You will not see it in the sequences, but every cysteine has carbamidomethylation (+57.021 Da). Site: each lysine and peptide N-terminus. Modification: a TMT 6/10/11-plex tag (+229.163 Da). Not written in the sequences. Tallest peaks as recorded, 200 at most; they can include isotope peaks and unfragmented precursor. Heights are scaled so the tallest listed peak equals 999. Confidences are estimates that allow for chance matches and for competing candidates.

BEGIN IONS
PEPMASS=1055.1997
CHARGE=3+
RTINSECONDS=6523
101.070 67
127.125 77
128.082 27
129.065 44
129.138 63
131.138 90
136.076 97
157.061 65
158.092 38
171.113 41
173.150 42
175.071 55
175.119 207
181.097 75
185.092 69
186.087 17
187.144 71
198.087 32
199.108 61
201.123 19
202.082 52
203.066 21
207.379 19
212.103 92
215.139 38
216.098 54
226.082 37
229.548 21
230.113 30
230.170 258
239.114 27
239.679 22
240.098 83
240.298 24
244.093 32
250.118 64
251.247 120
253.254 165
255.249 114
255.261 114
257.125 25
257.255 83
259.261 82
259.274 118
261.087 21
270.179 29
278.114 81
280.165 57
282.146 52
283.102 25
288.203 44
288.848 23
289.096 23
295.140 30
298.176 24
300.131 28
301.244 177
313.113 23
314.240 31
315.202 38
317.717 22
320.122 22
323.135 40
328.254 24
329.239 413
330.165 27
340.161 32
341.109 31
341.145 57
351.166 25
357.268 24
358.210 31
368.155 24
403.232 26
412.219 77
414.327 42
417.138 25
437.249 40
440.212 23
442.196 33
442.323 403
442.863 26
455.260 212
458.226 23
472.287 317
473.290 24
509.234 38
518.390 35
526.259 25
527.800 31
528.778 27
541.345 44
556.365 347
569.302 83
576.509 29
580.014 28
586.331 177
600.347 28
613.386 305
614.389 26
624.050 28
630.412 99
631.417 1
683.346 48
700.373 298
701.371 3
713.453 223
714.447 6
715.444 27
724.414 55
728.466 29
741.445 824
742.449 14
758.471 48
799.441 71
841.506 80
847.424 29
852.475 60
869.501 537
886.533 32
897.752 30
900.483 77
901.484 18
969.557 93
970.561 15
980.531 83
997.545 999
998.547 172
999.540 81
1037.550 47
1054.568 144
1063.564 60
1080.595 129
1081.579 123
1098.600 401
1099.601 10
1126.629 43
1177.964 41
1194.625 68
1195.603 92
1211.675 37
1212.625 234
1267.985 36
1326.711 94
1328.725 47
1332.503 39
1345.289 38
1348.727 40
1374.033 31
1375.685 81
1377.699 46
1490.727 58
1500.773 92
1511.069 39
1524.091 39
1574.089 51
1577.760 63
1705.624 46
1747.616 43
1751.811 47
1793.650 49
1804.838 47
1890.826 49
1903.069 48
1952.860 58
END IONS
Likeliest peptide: VINGQQQTIDSSSSNYNTPTVNNPSLR
Estimated probability: 0.95
Modified residues: only the fixed ones | Chemical formula: C129[13C]4H216N39[15N]O49 | Theoretical neutral mass: 3162.5744 Da | Backbone bonds with an ion: 20 of 26 | From protein: Hemicentin (MGAL_10B047027, A0A8B6FU41) | Residues: 877-903 | Order taken from the database: S13-N15, N17-P19, P24-S25
Peak annotations: Imm-Q (101.070), reporter (127.125), reporter (129.138), reporter (131.138), Imm-Y (136.076), SS-18 internal (157.061), y1-17 (158.092), TP-28 internal (171.113), SS internal (175.071), y1 (175.119), TP-18 internal (181.097), PS internal (185.092), GQ internal (186.087), TI-28 internal (187.144), NT-18 internal (198.087), TP internal (199.108), TV internal (201.123), SN internal (202.082), DS internal (203.066), NP internal (212.103), TI internal (215.139), NT internal (216.098), QT internal (230.113), tag ion (230.170), NY-28 internal (250.118), QQ internal (257.125), NY internal (278.114), PTV-18 internal (280.165), y2 (288.203), PTV internal (298.176), NGQ internal (300.131), a1 (301.244), b1 (329.239), TID internal (330.165), y3-17 (358.210), PTVN internal (412.219), a2 (414.327), b2 (442.323), y4-17 (455.260), QTID internal (458.226), y4 (472.287), y4 13C (473.290), PTVNN internal (526.259), b3 (556.365), y5-17 (569.302), y5 (586.331), b4 (613.386), b4 13C (614.389), y6-17 (683.346), y6 (700.373), y6 13C (701.371), a5 (713.453), b5-17 (724.414), b5 (741.445), b5 13C (742.449), y7 (799.441), a6 (841.506), b6-17 (852.475), b6 (869.501), y8 (900.483), y8 13C (901.484), b7-17 (980.531), b7 (997.545), b7 13C (998.547), b8-18 (1080.595), b8-17 (1081.579), b8 (1098.600), b8 13C (1099.601), y11-18 (1194.625), y11-17 (1195.603), b9 (1211.675), y11 (1212.625), b10 (1326.711), y12 (1375.685), b12 (1500.773), y18 (1952.860)

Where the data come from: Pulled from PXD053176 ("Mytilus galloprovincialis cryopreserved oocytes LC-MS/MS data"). The biological material was derived from Mytilus galloprovincialis. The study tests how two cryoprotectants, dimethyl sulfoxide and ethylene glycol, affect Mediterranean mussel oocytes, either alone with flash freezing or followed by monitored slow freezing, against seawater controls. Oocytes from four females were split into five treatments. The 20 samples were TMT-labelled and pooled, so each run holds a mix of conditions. Recorded for this sample: material: oocytes; multiplexed conditions: seawater control, DMSO 1.5 M, ethylene glycol 1.5 M, each cryoprotectant with flash freezing or monitored slow freezing; fraction: 4. Peptides were generated by digestion with trypsin. The mass spectrometer used for acquisition was LTQ Orbitrap Elite.